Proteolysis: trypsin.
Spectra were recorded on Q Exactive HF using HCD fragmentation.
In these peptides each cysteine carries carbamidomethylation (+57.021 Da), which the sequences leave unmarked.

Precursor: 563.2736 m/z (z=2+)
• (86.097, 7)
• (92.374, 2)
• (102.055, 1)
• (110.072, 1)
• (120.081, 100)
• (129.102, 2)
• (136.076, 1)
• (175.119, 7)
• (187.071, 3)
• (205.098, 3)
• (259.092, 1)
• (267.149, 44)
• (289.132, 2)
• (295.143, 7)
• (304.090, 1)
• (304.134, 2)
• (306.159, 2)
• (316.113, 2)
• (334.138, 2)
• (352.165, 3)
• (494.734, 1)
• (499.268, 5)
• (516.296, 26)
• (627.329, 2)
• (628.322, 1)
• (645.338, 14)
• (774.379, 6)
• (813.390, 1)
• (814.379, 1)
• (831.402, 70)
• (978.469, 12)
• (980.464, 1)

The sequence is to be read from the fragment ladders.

The precursor's neutral mass is 1124.533 Da, given m/z 563.2736 and charge 2+.

y-ion ladder, read starting at the C-terminus, from H2O plus a proton (19.018):
y1 175.119: +156.101 = R
y2 306.159: +131.040 = M
y4 516.296: +210.137 = a gap (could be L/I + P, in either order)
y5 645.338: +129.042 = E
y6 774.379: +129.041 = E
y7 831.402: +57.023 = G
y8 978.469: +147.067 = F
Intact peptide (MH+) less the final y ion: 147.07 = F

b ions in order from the N-terminus, measured from a proton (1.007):
b2 295.143: +294.136 = a mass that would fit F + F
b3 352.165: +57.022 = G

Partial sequence: FFGEE[210.137]MR.

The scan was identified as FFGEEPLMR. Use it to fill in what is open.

210.137 = PL (calculated 210.137)
The whole peptide comes to 1124.532 Da, against 1124.533 measured.

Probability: 99%
Fragment ions: immonium L/I 86.097; immonium E 102.055; immonium F 120.081; y1 175.119; internal GE 187.071; internal FG 205.098; internal EE 259.092; a2 267.149; y2-NH3 289.132; b2 295.143; y2 306.159; internal GEE 316.113; internal FGE 334.138; b3 352.165; y4-NH3 499.268; y4 516.296; y5-H2O 627.329; y5 645.338; y6 774.379; y7-H2O 813.390; y7-NH3 814.379; y7 831.402; y8 978.469